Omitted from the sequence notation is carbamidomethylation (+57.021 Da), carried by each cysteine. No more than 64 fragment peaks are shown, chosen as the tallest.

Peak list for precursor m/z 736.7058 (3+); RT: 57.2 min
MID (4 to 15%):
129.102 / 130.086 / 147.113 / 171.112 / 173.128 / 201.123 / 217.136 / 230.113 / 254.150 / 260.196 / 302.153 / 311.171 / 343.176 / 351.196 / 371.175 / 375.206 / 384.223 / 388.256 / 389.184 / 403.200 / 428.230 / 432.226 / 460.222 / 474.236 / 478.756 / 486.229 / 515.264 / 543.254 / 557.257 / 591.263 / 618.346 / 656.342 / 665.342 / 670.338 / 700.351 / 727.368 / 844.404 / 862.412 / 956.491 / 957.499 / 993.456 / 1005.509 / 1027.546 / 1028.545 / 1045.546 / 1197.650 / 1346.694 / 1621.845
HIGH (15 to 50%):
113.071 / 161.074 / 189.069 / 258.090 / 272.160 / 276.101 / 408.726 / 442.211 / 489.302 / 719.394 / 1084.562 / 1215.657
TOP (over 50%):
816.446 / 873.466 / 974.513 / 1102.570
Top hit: GMSLAMTGLMLGATGPTETQIK (confident)
Elemental formula: C93H162N24O31S3
Mass error: -2.0 ppm
Cleavages seen: 18 of 21
Protein's organism: Homo sapiens
Neutral mass: 2207.096 Da
Order not shown by the fragments: G1-M2, T7-L9
Fragment annotation: y1-H2O = 129.10; y1-NH3 = 130.09; y1 = 147.11; a2 = 161.07; internal GL = 171.11; internal SL-CO = 173.13; b2 = 189.07; internal SL = 201.12; internal TQ = 230.11; internal SLA-H2O = 254.15; b3-H2O = 258.09; y2 = 260.20; internal SLA = 272.16; b3 = 276.10; internal GLM = 302.15; y6-H2O^2 = 351.20; b4-H2O = 371.18; y3 = 388.26; b4 = 389.18; internal MSLA = 403.20; y7^2 = 408.73; y8-H2O^2 = 428.23; a5 = 432.23; b5-H2O = 442.21; b5 = 460.22; y9-H2O^2 = 478.76; y4 = 489.30; internal PTETQ = 557.26; b6 = 591.26; y5 = 618.35; y13-NH3^2 = 665.34; internal PTETQI = 670.34; y6 = 719.39; y7 = 816.45; b9-H2O = 844.40; b9 = 862.41; y8 = 873.47; y9 = 974.51; b10 = 993.46; y10-H2O = 1027.55; y10-H2O isotope = 1028.55; y10 = 1045.55; y11-H2O = 1084.56; y11 = 1102.57; y12-H2O = 1197.65; y12 = 1215.66; y13 = 1346.69

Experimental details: Sample from Homo sapiens. MS/MS fragmentation: HCD.